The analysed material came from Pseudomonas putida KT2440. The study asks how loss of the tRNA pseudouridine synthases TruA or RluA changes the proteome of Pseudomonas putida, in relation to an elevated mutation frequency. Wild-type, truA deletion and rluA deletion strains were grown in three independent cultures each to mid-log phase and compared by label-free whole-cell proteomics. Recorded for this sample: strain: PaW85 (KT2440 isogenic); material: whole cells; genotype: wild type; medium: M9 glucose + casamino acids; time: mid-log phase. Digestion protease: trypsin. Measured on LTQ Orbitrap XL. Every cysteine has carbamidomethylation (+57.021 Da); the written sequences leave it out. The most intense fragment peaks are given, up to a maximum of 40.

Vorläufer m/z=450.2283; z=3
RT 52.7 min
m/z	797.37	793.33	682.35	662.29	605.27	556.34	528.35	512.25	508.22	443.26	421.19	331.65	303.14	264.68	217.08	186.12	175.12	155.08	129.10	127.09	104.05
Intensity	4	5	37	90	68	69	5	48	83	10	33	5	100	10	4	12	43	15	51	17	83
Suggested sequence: GKVTGIMGPSGCGK (prob. 99%)
Elemental formula: C55H97N17O18S2 | Monoisotopic mass: 1347.6639 Da | Mass error: -0.6 ppm | Taxon: Pseudomonas putida | Precursor neutral mass: 1347.663 Da | Residues whose order the peaks leave open: G1-K2, V3-G5, G11-K14
Explained peaks:
- 303.14: y6^2
- 662.29: y7
- 508.22: y5
- 104.05: immonium M
- 556.34: b6
- 605.27: y6
- 129.10: y1-18
- 421.19: y4
- 127.09: internal GP-28
- 155.08: internal GP
- 186.12: b2
- 443.26: b5
- 528.35: a6
- 331.65: y7^2
- 793.33: y8